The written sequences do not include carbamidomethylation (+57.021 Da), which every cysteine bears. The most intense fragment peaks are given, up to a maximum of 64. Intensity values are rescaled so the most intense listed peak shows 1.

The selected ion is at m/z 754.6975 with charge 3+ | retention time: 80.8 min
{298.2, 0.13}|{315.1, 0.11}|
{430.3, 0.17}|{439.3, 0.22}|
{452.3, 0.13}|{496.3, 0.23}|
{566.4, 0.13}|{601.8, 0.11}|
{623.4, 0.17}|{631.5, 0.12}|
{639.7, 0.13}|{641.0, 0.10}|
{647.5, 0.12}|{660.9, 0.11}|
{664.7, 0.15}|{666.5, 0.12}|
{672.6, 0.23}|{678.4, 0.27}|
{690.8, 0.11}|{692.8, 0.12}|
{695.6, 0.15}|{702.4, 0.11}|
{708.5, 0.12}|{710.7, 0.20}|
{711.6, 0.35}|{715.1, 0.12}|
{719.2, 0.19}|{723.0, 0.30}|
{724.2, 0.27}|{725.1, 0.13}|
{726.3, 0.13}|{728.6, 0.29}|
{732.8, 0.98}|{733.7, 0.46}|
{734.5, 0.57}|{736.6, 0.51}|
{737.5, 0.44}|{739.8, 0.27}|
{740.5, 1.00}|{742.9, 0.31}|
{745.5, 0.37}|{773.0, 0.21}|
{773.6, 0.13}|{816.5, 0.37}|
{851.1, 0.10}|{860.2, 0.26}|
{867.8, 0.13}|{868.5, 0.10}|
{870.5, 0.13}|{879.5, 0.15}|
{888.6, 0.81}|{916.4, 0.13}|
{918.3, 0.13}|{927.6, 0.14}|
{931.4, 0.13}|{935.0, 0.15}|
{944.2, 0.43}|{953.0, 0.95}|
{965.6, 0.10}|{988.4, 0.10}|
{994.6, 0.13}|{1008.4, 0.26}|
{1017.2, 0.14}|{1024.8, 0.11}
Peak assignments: y13²⁺ 773.0; y14²⁺ 816.5; y15²⁺ 860.2; y16²⁺ 888.6; y17²⁺ 953.0; y18²⁺ 1017.2; b12²⁺ 692.8; b16²⁺ 944.2; b17²⁺ 994.6
Leading candidate: [Carbamyl]-WQEGSSPNVLENKNPYTQK
Estimated confidence: 0.85
Chemical formula: C98H148N28O34
Bonds covered: 9 of 18
Organism: Bacillus subtilis
Observed mass: 2261.071 Da
Order taken from the database: P7-N12, K13-Y16, Q18-K19

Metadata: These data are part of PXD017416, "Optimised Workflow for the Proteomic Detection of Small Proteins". This one is from Bacillus subtilis subsp. subtilis str. 168. The sample: strain: 168 trp+; material: cells; extract: Lys-C digest; method: LTQ Orbitrap Elite, CID. Fragmentation was carried out by CID. The fragment scans are low resolution (about ±0.5 m/z).